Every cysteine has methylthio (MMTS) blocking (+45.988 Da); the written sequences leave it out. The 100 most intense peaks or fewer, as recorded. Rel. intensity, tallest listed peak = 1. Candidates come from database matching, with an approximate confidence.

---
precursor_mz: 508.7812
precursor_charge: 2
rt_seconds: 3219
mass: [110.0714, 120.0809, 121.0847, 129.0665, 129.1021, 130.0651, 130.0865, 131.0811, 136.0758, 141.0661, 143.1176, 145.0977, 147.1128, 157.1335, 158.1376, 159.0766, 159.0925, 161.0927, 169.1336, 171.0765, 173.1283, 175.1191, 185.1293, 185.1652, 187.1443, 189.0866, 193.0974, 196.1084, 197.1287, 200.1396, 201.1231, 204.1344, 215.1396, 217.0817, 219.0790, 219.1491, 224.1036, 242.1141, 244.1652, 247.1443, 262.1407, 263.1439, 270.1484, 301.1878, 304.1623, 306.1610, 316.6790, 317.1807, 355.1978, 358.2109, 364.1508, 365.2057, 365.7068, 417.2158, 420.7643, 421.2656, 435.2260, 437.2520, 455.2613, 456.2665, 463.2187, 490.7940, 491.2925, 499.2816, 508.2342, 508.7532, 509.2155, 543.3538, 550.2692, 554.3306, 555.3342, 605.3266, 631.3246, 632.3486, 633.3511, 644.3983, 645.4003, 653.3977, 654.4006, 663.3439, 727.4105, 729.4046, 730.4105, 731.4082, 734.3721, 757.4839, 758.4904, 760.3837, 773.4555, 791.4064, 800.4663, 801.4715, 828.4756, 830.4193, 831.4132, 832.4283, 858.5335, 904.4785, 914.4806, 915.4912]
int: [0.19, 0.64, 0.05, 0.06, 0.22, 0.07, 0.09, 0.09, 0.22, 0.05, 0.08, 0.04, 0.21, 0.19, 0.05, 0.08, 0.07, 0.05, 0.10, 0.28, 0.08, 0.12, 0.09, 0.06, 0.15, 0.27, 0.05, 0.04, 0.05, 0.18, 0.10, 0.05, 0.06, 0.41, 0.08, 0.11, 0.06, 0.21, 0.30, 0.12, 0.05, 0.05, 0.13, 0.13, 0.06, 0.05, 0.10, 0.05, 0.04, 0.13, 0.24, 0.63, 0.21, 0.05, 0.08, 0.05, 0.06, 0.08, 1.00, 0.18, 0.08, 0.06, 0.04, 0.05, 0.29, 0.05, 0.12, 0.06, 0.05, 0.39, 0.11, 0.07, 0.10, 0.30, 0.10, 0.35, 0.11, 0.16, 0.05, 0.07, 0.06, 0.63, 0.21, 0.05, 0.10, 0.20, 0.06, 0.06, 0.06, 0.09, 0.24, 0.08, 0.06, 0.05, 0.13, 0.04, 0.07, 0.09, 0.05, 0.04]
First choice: TSVPPFNVR 0.50
Neutral mass: 1015.548 Da
What each peak is: immonium F (120.0809) | immonium F 13C (121.0847) | a2 (161.0927) | b2-18 (171.0765) | y1 (175.1191) | b2 (189.0866) | b3-18 (270.1484) | y5^2+ (316.6790) | y5^2+ 13C (317.1807) | y6^2+ (365.2057) | y6^2+ 13C (365.7068) | y5 (632.3486) | y5 13C (633.3511) | y6 (729.4046) | y6 13C (730.4105) | y6 13C2 (731.4082) | y7 (828.4756)

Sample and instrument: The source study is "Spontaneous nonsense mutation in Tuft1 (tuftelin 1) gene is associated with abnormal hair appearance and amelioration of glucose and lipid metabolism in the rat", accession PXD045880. The sample material stems from Rattus norvegicus. Sample conditions: strain: BXH6 recombinant inbred; material: liver; genotype: wild type. The protease used was trypsin. Which instrument and fragmentation? Orbitrap Exploris 480 and HCD.